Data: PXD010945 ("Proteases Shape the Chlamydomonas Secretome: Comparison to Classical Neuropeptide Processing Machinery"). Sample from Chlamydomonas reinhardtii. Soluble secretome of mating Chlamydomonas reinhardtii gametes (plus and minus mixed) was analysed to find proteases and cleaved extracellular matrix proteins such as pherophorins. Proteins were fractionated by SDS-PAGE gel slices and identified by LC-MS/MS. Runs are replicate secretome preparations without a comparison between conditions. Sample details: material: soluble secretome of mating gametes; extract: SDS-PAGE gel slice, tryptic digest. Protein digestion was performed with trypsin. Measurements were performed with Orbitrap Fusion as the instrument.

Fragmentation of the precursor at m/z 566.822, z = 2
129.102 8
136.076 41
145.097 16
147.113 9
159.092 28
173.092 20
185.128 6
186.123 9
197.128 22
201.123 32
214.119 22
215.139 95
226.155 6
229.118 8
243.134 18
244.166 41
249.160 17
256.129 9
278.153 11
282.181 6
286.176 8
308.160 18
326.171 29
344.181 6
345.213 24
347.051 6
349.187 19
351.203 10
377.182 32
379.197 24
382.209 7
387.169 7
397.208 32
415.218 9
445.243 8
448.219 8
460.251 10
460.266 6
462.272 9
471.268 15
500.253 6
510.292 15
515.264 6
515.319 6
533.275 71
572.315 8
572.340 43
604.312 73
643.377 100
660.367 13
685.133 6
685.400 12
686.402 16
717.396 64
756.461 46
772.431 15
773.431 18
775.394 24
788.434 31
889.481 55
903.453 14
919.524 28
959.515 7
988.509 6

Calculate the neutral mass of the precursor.
Mass (neutral) 1131.629 Da, computed as (m/z − 1.00728) × 2.

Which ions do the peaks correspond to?
| m/z | ion |
|---|---|
| 147.113 | y1 +K |
| 244.166 | y2 +P |
| 345.213 | y3 +T |
| 515.319 | y5 +GI |
| 572.340 | y6 +G |
| 643.377 | y7 +A |
| 756.461 | y8 +I |
| 919.524 | y9 +Y |
| 460.266 | y9++ |
| 214.119 | b3 +GGV |
| 377.182 | b4 +Y |
| 788.434 | b9 |
| 889.481 | b10 +T |
| 129.102 | y1-H2O |
| 226.155 | y2-H2O |
| 186.123 | a3 |
| 349.187 | a4 |
| 136.076 | imm. Y |

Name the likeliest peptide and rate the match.
GGVYIAGGITPK (99%)